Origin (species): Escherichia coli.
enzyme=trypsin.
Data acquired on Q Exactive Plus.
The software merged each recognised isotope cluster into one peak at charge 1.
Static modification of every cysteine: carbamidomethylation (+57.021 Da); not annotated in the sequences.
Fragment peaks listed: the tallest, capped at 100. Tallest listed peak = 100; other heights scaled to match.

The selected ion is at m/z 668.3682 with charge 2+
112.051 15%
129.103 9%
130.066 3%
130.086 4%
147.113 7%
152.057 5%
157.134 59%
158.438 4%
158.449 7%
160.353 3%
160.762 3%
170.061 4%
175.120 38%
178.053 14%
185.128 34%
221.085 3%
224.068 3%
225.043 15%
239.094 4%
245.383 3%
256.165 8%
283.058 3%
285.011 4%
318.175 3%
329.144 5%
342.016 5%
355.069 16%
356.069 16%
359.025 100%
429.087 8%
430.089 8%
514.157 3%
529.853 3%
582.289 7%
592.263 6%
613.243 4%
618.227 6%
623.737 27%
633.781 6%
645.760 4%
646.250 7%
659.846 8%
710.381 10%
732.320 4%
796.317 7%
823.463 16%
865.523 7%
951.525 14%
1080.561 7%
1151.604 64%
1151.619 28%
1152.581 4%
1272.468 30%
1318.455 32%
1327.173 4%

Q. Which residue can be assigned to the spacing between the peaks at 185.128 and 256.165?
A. The difference is 71.037, which corresponds to alanine (A), residue mass 71.037.

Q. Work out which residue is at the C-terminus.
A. Residue: lysine (K).

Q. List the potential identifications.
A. AIAEQLKYTGNK, 99%

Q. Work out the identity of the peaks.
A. 147.113 -> y1; 318.175 -> y3; 582.289 -> y5; 710.381 -> y6; 823.463 -> y7; 951.525 -> y8; 1080.561 -> y9; 1151.604 -> y10; 185.128 -> b2; 256.165 -> b3; 129.103 -> y1-H2O; 130.086 -> y1-NH3; 157.134 -> a2; 329.144 -> int. AEQ

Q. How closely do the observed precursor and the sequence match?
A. Error in ppm: +1.8 (calculated m/z 668.3670).